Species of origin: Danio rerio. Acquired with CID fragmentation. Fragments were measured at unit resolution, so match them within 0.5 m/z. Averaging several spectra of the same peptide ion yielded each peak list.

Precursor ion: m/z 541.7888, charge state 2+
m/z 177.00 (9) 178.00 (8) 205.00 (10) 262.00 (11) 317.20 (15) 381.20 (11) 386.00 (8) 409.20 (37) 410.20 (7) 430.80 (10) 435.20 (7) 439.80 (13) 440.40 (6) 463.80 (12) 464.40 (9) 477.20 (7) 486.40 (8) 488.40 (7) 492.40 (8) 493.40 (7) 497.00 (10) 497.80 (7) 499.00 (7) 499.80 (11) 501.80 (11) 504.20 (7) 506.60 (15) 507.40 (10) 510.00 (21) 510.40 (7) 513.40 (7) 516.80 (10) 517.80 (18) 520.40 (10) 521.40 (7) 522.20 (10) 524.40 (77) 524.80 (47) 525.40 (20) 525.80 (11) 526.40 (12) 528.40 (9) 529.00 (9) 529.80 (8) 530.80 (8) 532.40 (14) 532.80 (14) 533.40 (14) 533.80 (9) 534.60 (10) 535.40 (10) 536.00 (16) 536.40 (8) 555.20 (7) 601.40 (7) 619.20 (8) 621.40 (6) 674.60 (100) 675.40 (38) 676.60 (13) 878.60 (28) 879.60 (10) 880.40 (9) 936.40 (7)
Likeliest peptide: GFGM[+15.9949]PIFGLK
ID confidence: 99%
Modifications: oxidation on M4; Matched intensity: 38%; Cleavages seen: 7 of 9; Order not fixed by the main ion series: P5-I6, G8-L9
Peak annotations:
m/z 177.00 (9)[a2] 178.00 (8)[unknown] 205.00 (10)[b2] 262.00 (11)[b3] 317.20 (15)[y3] 381.20 (11)[a4] 386.00 (8)[unknown] 409.20 (37)[b4] 410.20 (7)[b4 13C] 430.80 (10)[unknown] 435.20 (7)[unknown] 439.80 (13)[y8^2] 440.40 (6)[unknown] 463.80 (12)[unknown] 464.40 (9)[y4] 477.20 (7)[unknown] 486.40 (8)[unknown] 488.40 (7)[b5-H2O] 492.40 (8)[unknown] 493.40 (7)[unknown] 497.00 (10)[unknown] 497.80 (7)[unknown] 499.00 (7)[unknown] 499.80 (11)[unknown] 501.80 (11)[unknown] 504.20 (7)[unknown] 506.60 (15)[unknown] 507.40 (10)[unknown] 510.00 (21)[unknown] 510.40 (7)[unknown] 513.40 (7)[y9^2] 516.80 (10)[unknown] 517.80 (18)[unknown] 520.40 (10)[unknown] 521.40 (7)[unknown] 522.20 (10)[unknown] 524.40 (77)[unknown] 524.80 (47)[unknown] 525.40 (20)[unknown] 525.80 (11)[unknown] 526.40 (12)[unknown] 528.40 (9)[unknown] 529.00 (9)[unknown] 529.80 (8)[unknown] 530.80 (8)[unknown] 532.40 (14)[unknown] 532.80 (14)[prec-H2O^2] 533.40 (14)[unknown] 533.80 (9)[unknown] 534.60 (10)[unknown] 535.40 (10)[unknown] 536.00 (16)[unknown] 536.40 (8)[unknown] 555.20 (7)[unknown] 601.40 (7)[b6-H2O] 619.20 (8)[b6] 621.40 (6)[unknown] 674.60 (100)[y6] 675.40 (38)[y6 13C] 676.60 (13)[unknown] 878.60 (28)[y8] 879.60 (10)[y8 13C] 880.40 (9)[unknown] 936.40 (7)[b9]